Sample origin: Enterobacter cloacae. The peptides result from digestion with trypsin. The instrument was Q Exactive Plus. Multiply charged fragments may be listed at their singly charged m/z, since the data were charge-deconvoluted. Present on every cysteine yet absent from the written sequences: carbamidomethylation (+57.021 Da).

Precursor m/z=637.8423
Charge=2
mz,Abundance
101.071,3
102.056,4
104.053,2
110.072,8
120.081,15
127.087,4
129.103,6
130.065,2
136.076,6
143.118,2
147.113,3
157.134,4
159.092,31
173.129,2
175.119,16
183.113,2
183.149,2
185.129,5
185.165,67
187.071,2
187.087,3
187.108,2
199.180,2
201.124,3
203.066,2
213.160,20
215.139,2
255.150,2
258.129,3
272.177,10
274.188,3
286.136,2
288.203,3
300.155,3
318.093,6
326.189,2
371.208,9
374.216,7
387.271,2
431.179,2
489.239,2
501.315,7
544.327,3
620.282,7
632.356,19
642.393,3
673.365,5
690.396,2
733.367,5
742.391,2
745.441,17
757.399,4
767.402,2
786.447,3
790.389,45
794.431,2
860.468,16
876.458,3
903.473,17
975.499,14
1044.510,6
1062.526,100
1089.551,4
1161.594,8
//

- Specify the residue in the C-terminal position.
  Arginine [R].

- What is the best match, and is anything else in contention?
  LVSDDIMNLVR (99%)

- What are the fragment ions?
  175.119 = y1, 274.188 = y2, 387.271 = y3, 501.315 = y4, 632.356 = y5, 745.441 = y6, 860.468 = y7, 975.499 = y8, 1062.526 = y9, 1161.594 = y10, 213.160 = b2, 1044.510 = y9-H2O, 185.165 = a2, 187.108 = internal VS, 203.066 = internal SD, 318.093 = internal SDD, 431.179 = internal SDDI, 104.053 = Imm-M

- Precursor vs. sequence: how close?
  The error is 0.0 ppm relative to the theoretical m/z of 637.8423.